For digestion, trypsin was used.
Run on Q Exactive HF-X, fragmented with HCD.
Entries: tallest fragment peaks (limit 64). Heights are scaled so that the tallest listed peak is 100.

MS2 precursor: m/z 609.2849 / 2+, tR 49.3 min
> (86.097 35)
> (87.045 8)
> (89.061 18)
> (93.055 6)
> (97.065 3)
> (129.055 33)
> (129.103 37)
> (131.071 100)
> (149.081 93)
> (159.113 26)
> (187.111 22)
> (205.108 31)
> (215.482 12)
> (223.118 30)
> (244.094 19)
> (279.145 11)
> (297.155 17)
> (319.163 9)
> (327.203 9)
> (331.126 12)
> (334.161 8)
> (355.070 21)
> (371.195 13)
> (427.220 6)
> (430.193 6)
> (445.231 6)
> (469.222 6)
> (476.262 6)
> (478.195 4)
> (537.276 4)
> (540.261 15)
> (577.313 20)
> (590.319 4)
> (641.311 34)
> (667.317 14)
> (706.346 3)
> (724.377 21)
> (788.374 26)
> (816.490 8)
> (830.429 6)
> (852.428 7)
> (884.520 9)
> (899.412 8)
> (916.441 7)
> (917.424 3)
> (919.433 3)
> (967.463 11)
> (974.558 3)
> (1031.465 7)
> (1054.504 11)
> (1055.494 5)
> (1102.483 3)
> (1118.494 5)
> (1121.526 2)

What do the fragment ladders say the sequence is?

The precursor is at m/z 609.2849, its charge is 2+, and its neutral mass is 1216.555 Da.

y ions, from the C-terminus, starting at water plus a proton (19.018):
y? 469.222: +450.204 = residues left unassigned
y? 540.261: +71.039 = A
y? 641.311: +101.050 = T
y? 788.374: +147.063 = F
y? 916.441: +128.067 = Q
y? 1031.465: +115.024 = D
y? 1118.494: +87.029 = S
Spacing between the final y ion and MH+: 99.07 = V

Here is the b series, read from the N-terminus and starting from a proton (1.007):
b2 187.111: +186.104 = a mass that would fit S + V
b4 430.193: +243.082 = a mass that would fit D + Q, or E + N, or G + W

What the steps support is VSDQFTA(450.204 Da); they leave the rest open.

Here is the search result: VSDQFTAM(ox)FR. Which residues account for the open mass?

450.204: M(ox)FR, 450.205 by calculation
The whole peptide comes to 1216.555 Da, against 1216.555 measured.

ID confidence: 0.99
Peak assignments:
mz,ion
159.113,a2
187.111,b2
430.193,b4
469.222,y3
476.262,y4-CH4SO
540.261,y4
577.313,y5-CH4SO
641.311,y5
724.377,y6-CH4SO
788.374,y6
899.412,y7-NH3
916.441,y7
967.463,y8-CH4SO
1031.465,y8
1054.504,y9-CH4SO
1118.494,y9